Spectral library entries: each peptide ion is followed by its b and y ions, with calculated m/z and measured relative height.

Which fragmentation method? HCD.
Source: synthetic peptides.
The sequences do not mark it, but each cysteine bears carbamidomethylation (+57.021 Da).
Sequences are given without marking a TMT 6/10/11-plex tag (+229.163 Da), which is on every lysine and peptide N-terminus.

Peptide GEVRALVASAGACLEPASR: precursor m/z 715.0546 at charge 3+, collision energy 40
    175.12[59] y1
    215.62[2] y4(2+)
    262.15[6] y2
    287.19[7] b1
    333.19[4] y3
    336.21[22] b4(2+)
    371.72[6] b5(2+)
    416.23[23] b2
    428.27[7] b6(2+)
    430.24[100] y4
    477.80[12] b7(2+)
    513.32[14] b8(2+)
    515.30[12] b3
    556.83[18] b9(2+)
    559.28[13] y5
    592.35[13] b10(2+)
    620.86[47] b11(2+)
    656.38[39] b12(2+)
    671.40[3] b4
    672.37[16] y6
    736.40[48] b13(2+)
    792.94[13] b14(2+)
    832.40[18] y7
    855.52[4] b6
    857.46[24] b15(2+)
    864.46[21] y17(2+)
    903.44[10] y8
    960.46[29] y9
    985.02[10] b18(2+)
    1025.63[4] b8
    1031.49[17] y10
    1118.53[28] y11
    1183.70[4] b10
    1189.56[32] y12
    1240.72[5] b11
    1288.63[13] y13
    1311.76[6] b12
    1471.79[3] b13
    1472.75[9] y15

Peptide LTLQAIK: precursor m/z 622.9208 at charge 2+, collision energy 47
    343.25[100] b1
    376.28[99] y1
    444.30[94] b2
    489.36[38] y2
    557.39[36] b3
    560.40[44] y3
    685.44[73] b4
    688.46[15] y4
    756.48[29] b5

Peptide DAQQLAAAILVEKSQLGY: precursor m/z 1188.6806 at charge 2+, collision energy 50
    182.08[1] y1
    345.20[100] b1
    416.23[48] b2
    544.29[51] b3
    672.35[43] b4
    785.44[19] b5
    856.47[16] b6
    927.51[11] b7
    998.55[6] b8
    1111.63[1] b9

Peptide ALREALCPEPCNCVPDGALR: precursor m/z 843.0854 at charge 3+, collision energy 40
    175.12[32] y1
    285.70[5] b3(2+)
    288.20[3] y2
    301.21[8] b1
    350.22[7] b4(2+)
    385.74[10] b5(2+)
    414.29[7] b2
    416.26[100] y4
    442.28[6] b6(2+)
    522.30[28] b7(2+)
    531.29[5] y5
    570.39[2] b3
    570.82[7] b8(2+)
    628.34[44] y6
    635.34[38] b9(2+)
    683.87[4] b10(2+)
    699.44[5] b4
    727.41[11] y7
    763.89[3] b11(2+)
    770.47[7] b5
    820.91[7] b12(2+)
    883.56[11] b6
    887.44[20] y8
    900.92[4] b13(2+)
    1001.48[15] y9
    1043.59[9] b7
    1056.50[2] b16(2+)
    1140.64[2] b8
    1161.51[10] y10
    1258.57[35] y11
    1269.68[16] b9
    1484.66[6] y13

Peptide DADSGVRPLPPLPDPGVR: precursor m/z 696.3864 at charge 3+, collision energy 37
    175.12[9] y1
    345.20[3] b1
    416.23[1] b2
    428.26[100] y4
    465.75[4] b7(2+)
    531.26[12] b3
    570.81[4] b9(2+)
    619.34[2] b10(2+)
    667.87[2] b11(2+)
    724.41[4] b12(2+)
    774.38[2] b6
    830.45[24] b14(2+)
    947.53[2] y9